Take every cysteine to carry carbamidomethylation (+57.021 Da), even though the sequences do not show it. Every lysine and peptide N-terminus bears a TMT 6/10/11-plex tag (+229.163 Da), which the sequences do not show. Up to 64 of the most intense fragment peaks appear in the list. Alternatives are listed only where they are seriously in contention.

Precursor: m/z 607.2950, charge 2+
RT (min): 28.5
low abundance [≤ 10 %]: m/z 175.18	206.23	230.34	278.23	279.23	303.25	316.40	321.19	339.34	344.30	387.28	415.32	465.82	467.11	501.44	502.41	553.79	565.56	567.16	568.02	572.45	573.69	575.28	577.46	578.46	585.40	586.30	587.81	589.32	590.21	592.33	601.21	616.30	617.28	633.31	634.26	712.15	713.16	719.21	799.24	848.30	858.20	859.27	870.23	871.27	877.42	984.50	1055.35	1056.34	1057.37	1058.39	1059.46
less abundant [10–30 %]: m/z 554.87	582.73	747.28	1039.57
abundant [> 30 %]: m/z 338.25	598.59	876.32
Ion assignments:
y1: 175.18
y2-NH3: 321.19
y2: 338.25
b1: 344.30
a2: 387.28
b2: 415.32
b3: 502.41
prec-H2O(2+): 598.59
b4: 616.30
b4 iso1: 617.28
y5: 712.15
b5: 747.28
y6: 799.24
a6: 848.30
b6-NH3: 859.27
y7: 870.23
y7 iso1: 871.27
b6: 876.32
b6 iso1: 877.42
b7: 1039.57
Peptide matches:
1) NASNMEYR (0.99)
Elemental formula: C47[13C]4H81N14[15N]O17S; Mass error: -0.5 ppm; Cleavages seen: 7 of 7; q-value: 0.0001; Observed mass: 1212.575 Da; Order not shown by the fragments: none

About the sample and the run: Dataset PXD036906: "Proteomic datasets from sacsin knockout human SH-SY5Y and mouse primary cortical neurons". The sample material stems from Mus musculus. Peptides were produced with trypsin as the protease. The experiment used CID for fragmentation. Fragment masses are of low resolution, good to about 0.5 m/z.